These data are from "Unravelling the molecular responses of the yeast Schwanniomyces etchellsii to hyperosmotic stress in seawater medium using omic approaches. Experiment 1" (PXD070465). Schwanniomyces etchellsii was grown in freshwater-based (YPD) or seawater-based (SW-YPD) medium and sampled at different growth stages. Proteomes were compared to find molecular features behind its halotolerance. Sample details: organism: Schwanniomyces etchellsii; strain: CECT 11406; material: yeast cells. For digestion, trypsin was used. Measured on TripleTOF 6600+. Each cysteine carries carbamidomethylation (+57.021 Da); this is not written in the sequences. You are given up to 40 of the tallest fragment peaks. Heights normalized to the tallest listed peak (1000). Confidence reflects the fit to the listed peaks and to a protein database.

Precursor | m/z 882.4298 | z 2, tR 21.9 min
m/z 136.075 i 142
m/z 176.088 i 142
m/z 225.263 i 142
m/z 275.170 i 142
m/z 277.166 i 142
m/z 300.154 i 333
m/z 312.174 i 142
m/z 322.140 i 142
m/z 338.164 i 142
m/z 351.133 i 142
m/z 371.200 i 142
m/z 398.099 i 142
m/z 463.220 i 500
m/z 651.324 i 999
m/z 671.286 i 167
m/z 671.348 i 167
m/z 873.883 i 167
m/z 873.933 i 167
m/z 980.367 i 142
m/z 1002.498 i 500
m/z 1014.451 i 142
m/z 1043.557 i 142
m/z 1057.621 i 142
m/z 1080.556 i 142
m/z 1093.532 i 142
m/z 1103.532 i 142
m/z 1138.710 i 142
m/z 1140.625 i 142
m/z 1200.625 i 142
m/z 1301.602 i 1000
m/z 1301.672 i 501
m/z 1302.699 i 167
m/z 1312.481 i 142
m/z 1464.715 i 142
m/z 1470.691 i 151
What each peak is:
- 1002.498: y8
- 1103.532: y9 +T
- 651.324: y11++ +PT
- 1464.715: y12 +Y
- 300.154: b3 +LGE
- 463.220: b4 +Y
- 1470.691: b13-H2O
- 136.075: Imm-Y
Proposed peptide: LGEYPTTANWAFHTR
Confidence: 90%
Modifications: none; Molecular formula: C81H114N22O23; Calculated mass: 1762.8427 Da; Intensity explained: 36%; Backbone bonds with an ion: 4 of 14; Residues whose order the peaks leave open: L1-E3, P5-T6, A8-R15